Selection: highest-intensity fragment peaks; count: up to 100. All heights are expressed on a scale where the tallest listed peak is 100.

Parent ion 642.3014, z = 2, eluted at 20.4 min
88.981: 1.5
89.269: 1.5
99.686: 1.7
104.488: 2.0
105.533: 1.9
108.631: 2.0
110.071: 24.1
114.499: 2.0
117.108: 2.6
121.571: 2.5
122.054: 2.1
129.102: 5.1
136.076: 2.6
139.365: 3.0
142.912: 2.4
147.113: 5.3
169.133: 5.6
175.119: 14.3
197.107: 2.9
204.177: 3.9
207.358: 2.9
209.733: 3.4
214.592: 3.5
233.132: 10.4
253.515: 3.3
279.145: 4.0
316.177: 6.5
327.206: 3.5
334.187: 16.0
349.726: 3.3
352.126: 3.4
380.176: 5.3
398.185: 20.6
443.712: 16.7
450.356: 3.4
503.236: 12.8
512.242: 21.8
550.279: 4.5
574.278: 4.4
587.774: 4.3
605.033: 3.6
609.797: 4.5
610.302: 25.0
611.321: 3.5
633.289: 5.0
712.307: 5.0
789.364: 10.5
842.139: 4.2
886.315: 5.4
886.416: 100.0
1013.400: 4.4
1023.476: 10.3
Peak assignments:
110.07,immonium H
175.12,y1
233.13,a2
334.19,b3-CH4SO
380.18,b3-H2O
398.19,b3
443.71,y8(2+)
503.24,y9-H2O(2+)
512.24,y9(2+)
610.30,p-CH4SO(2+)
789.36,y7
886.42,y8
1023.48,y9
Top candidate: M[+15.9949]IHPGFHTGDR (confidence 75%)

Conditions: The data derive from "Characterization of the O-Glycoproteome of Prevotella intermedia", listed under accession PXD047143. The sample comes from Prevotella intermedia ATCC 25611 = DSM 20706. Protease: trypsin. Run on Orbitrap Fusion Lumos.